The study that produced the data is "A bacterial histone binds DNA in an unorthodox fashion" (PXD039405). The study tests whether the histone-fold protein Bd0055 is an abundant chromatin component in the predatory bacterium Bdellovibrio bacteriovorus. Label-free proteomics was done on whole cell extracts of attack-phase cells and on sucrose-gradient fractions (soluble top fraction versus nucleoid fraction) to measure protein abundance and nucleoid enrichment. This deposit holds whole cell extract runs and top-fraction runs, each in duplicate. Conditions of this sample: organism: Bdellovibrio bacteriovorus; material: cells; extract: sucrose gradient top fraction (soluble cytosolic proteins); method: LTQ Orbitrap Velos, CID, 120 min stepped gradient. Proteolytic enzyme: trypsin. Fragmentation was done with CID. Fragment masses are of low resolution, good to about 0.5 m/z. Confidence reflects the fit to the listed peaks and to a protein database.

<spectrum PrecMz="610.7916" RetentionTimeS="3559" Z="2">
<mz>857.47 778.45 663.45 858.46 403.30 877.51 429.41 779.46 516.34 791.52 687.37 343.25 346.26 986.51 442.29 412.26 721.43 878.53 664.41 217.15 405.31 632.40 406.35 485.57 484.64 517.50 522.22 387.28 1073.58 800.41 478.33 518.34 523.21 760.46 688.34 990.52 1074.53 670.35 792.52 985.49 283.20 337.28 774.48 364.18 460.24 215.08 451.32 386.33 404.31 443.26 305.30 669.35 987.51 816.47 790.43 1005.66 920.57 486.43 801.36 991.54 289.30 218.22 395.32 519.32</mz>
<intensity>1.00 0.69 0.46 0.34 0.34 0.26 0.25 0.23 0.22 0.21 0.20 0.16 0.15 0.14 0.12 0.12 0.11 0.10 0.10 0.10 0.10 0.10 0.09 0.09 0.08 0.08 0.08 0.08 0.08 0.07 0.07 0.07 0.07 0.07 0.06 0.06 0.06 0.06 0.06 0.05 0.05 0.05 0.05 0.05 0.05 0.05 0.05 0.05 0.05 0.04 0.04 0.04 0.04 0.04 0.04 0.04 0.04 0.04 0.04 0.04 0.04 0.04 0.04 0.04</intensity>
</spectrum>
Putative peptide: FSEPQNIEEK
Estimated probability: 0.99
Precursor mass error: -2.8 ppm
Share of listed intensity explained: 32%
Backbone bonds with an ion: 6 of 9
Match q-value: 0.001
Source protein: LPS export ABC transporter permease LptF (B9G79_06915, A0A1Z3N759)
Position in protein: 239-248
Species: Bdellovibrio bacteriovorus
Measured neutral mass: 1219.569 Da
What each peak is:
y3	405.31
y5	632.40
y6	760.46
y7	857.47
y7++	429.41
y8	986.51
y9	1073.58
b3	364.18
b7	816.47
y3-H2O	387.28
b2-H2O	217.15
b3-H2O	346.26
y7 M+1	858.46
y8 M+1	987.51